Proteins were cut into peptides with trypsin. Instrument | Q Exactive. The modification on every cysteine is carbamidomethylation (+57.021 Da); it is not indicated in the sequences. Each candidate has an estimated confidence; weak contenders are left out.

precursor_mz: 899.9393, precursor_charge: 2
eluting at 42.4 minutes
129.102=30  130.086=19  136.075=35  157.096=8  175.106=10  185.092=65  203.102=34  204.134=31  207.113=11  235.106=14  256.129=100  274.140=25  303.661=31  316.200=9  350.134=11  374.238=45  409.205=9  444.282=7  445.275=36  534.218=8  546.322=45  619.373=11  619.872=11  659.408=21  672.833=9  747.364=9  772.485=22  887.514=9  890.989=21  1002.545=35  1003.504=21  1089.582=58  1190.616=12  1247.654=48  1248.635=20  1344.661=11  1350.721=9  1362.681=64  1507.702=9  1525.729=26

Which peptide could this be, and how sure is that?
TTAYDGTSDDLLTAGLGK
Reliability: 99%

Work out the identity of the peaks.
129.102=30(y1-H2O)  130.086=19(y1-NH3)  136.075=35(imm Y)  157.096=8(none)  175.106=10(a2)  185.092=65(b2-H2O)  203.102=34(b2)  204.134=31(y2)  207.113=11(internal AY-CO)  235.106=14(internal AY)  256.129=100(b3-H2O)  274.140=25(b3)  303.661=31(none)  316.200=9(none)  350.134=11(internal AYD)  374.238=45(y4)  409.205=9(none)  444.282=7(none)  445.275=36(y5)  534.218=8(b5-H2O)  546.322=45(y6)  619.373=11(none)  619.872=11(none)  659.408=21(y7)  672.833=9(y14-H2O^2)  747.364=9(none)  772.485=22(y8)  887.514=9(y9)  890.989=21(none)  1002.545=35(y10)  1003.504=21(none)  1089.582=58(y11)  1190.616=12(y12)  1247.654=48(y13)  1248.635=20(none)  1344.661=11(y14-H2O)  1350.721=9(none)  1362.681=64(y14)  1507.702=9(y15-H2O)  1525.729=26(y15)

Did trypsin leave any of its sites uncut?
Zero missed sites.

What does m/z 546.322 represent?
You are looking at y6 at m/z 546.322, which corresponds to the last 6 residues (TAGLGK), charge 1+.